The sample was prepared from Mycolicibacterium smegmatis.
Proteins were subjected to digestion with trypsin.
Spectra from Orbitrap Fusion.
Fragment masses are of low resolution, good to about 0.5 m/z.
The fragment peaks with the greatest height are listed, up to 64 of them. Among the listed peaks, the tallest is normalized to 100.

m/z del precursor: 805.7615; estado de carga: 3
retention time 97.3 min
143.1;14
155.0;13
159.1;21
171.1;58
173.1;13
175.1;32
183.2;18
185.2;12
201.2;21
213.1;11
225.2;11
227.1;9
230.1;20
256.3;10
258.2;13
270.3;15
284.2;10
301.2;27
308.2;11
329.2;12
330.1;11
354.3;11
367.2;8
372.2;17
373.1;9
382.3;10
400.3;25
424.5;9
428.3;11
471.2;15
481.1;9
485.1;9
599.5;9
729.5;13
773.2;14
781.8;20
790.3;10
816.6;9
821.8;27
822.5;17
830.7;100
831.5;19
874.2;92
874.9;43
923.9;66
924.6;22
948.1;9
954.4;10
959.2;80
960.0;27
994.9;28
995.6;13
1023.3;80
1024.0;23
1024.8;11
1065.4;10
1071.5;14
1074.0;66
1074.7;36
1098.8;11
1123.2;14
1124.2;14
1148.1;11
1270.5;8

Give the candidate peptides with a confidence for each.
VAVTGAAVSPPLFESMELLGRDR
Probability correct: 0.99

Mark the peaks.
175.1 (y1) | 729.5 (y6) | 781.8 (y13 2+) | 830.7 (y14 2+) | 874.2 (y15 2+) | 923.9 (y16 2+) | 959.2 (y17 2+) | 994.9 (y18 2+) | 1023.3 (y19 2+) | 1074.0 (y20 2+) | 1123.2 (y21 2+) | 171.1 (b2) | 270.3 (b3) | 428.3 (b5) | 948.1 (b19-H2O 2+) | 143.1 (a2) | 400.3 (a5)

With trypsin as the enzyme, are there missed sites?
missed=1; after R21.